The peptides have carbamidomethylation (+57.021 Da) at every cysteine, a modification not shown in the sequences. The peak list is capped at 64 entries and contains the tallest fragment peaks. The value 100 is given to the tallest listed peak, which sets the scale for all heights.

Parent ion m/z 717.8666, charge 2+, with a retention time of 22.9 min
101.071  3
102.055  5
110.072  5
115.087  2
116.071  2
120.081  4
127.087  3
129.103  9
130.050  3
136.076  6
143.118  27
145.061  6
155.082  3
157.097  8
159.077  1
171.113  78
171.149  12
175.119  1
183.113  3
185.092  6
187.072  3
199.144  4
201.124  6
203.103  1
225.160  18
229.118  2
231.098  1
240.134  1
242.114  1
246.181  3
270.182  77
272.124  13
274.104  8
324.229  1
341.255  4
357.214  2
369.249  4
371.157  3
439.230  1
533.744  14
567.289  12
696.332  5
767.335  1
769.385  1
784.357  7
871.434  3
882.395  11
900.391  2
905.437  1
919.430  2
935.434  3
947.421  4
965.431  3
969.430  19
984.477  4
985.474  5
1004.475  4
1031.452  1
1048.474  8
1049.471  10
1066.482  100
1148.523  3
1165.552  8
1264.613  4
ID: AVVVPSGQ[+0.9840]EQRYT (secure)
PTMs: deamidation on Q8
Calculated monoisotopic mass: 1433.7151 Da
Error: +2.5 ppm
Cleavages seen: 8 of 12
From protein: HLA class I histocompatibility antigen, C alpha chain (HLA-C, P10321)
Position in protein: 270-282
Species: Homo sapiens
Ion assignments:
101.071  3 [immonium Q]
102.055  5 [y1-H2O]
110.072  5 [n/a]
115.087  2 [n/a]
116.071  2 [n/a]
120.081  4 [n/a]
127.087  3 [n/a]
129.103  9 [n/a]
130.050  3 [n/a]
136.076  6 [immonium Y]
143.118  27 [a2]
145.061  6 [int SG]
155.082  3 [n/a]
157.097  8 [int PS-CO]
159.077  1 [int GQ[+0.9840]-CO]
171.113  78 [b2]
171.149  12 [int VV-CO]
175.119  1 [n/a]
183.113  3 [n/a]
185.092  6 [int PS]
187.072  3 [int GQ[+0.9840]]
199.144  4 [int VV]
201.124  6 [n/a]
203.103  1 [n/a]
225.160  18 [n/a]
229.118  2 [n/a]
231.098  1 [n/a]
240.134  1 [n/a]
242.114  1 [int PSG]
246.181  3 [n/a]
270.182  77 [b3]
272.124  13 [n/a]
274.104  8 [int SGQ[+0.9840]]
324.229  1 [n/a]
341.255  4 [a4]
357.214  2 [n/a]
369.249  4 [b4]
371.157  3 [int PSGQ[+0.9840]]
439.230  1 [y3]
533.744  14 [y9++]
567.289  12 [y4]
696.332  5 [y5]
767.335  1 [n/a]
769.385  1 [n/a]
784.357  7 [n/a]
871.434  3 [n/a]
882.395  11 [y7]
900.391  2 [n/a]
905.437  1 [n/a]
919.430  2 [n/a]
935.434  3 [n/a]
947.421  4 [n/a]
965.431  3 [n/a]
969.430  19 [y8]
984.477  4 [n/a]
985.474  5 [n/a]
1004.475  4 [n/a]
1031.452  1 [n/a]
1048.474  8 [y9-H2O]
1049.471  10 [y9-H2O isotope]
1066.482  100 [y9]
1148.523  3 [y10-NH3]
1165.552  8 [y10]
1264.613  4 [y11]

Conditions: The sample was obtained from Homo sapiens. Conditions of this sample: strain: EBV-transformed B-lymphoblastoid cell line; material: cells; medium: RPMI with 10% fetal calf serum; extract: HLA-DQ bound peptides, anti-DQ affinity purification and acid elution; method: nano-LC C18, Q Exactive data-dependent acquisition, positive mode. Which fragmentation method? HCD.